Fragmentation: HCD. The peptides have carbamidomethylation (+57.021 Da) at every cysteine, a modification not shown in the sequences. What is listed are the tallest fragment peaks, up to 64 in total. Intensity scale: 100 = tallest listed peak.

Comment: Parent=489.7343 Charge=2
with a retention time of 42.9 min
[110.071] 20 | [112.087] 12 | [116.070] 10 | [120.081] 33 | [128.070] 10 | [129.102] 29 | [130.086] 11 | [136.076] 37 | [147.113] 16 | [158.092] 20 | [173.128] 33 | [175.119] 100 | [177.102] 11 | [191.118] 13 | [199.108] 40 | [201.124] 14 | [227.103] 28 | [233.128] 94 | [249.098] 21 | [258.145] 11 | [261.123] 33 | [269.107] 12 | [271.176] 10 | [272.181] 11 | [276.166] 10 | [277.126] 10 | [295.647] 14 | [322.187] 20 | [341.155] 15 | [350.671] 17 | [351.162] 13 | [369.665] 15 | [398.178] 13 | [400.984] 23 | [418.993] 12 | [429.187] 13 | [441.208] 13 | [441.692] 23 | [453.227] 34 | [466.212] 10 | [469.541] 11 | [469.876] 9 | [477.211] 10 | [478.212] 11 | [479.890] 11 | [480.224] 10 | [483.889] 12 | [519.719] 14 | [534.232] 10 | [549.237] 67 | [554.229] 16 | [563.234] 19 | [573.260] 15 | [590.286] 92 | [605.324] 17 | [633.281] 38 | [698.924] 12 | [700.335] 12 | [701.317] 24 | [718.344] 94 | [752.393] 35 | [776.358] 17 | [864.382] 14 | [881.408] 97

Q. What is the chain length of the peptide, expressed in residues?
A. It has 7 residues.

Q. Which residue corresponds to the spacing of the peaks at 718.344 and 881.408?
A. The distance between the peaks is 163.064, which fits the residue mass of tyrosine (Y), 163.063.

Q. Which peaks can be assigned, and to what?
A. H immonium = 110.07, R-NH3 immonium = 112.09, F immonium = 120.08, Y immonium = 136.08, y1-NH3+ = 158.09, y1+ = 175.12, a2+ = 233.13, b2+ = 261.12, int(HM) = 269.11, y4++ = 295.65, y2+ = 322.19, y5-NH3++ = 351.16, int(YQH) = 429.19, y6++ = 441.21, y3+ = 453.23, y4-NH3+ = 573.26, y4+ = 590.29, y5-NH3+ = 701.32, y5+ = 718.34, y6-NH3+ = 864.38, y6+ = 881.41

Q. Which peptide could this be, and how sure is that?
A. {"PYQHMFR": "very high"}

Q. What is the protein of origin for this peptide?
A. Inositol 1,4,5-trisphosphate-gated calcium channel ITPR3 (ITPR3, Q14573), residues 548 to 554.

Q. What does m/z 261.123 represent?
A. m/z 261.123 is due to b2+, that is, the first 2 residues (PY), charge 1+.

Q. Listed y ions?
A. y1, y2, y3, y4, y5 and y6.

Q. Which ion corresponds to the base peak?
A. It is y1+ at m/z 175.119: the last residue (R), charge 1+.